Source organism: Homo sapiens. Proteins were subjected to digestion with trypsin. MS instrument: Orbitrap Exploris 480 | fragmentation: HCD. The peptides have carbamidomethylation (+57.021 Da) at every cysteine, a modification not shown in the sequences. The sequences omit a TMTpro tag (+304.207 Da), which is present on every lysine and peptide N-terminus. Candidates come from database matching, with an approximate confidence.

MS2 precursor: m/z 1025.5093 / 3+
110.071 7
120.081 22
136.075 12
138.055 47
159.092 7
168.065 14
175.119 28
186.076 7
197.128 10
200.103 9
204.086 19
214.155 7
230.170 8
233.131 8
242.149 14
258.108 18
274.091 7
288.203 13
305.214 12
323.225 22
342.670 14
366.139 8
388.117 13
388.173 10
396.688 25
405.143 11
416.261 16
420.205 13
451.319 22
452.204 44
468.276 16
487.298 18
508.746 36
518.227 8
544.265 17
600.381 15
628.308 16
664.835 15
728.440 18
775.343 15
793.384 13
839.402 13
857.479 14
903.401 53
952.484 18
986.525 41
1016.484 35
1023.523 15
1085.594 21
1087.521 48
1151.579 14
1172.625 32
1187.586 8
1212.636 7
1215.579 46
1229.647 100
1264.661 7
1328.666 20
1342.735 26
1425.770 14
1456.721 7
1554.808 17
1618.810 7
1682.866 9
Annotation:
mz,ion
175.119,y1 +R
288.203,y2 +L
416.261,y3 +Q
487.298,y4 +A
600.381,y5 +L
728.440,y6 +Q
857.479,y7 +E
986.525,y8 +E
1085.594,y9 +V
1172.625,y10 +S
1229.647,y11 +G
1342.735,y12 +I
1618.810,y14 +EM(ox)
468.276,b1 +Y
628.308,b2 +C
775.343,b3 +M(ox)
903.401,b4 +Q
1016.484,b5 +L
1087.521,b6 +A
1215.579,b7 +Q
1328.666,b8 +I
1456.721,b9 +Q
1425.770,y13-CH4SO
1554.808,y14-CH4SO
1682.866,y15-CH4SO
839.402,b4-CH4SO
952.484,b5-CH4SO
1023.523,b6-CH4SO
1151.579,b7-CH4SO
1264.661,b8-CH4SO
1187.586,a7
200.103,internal AQ
214.155,internal QL-CO
242.149,internal QL
258.108,internal QE
405.143,internal QEM(ox)
518.227,internal IQEM(ox)
136.075,immonium Y
305.214,cleaved tag
Peptide candidates:
1. YCM(ox)QLAQIQEM(ox)IGSVEEQLAQLR [0.99]
Monoisotopic mass: 3073.5207 Da | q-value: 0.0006 | Species: Homo sapiens | Neutral mass: 3073.506 Da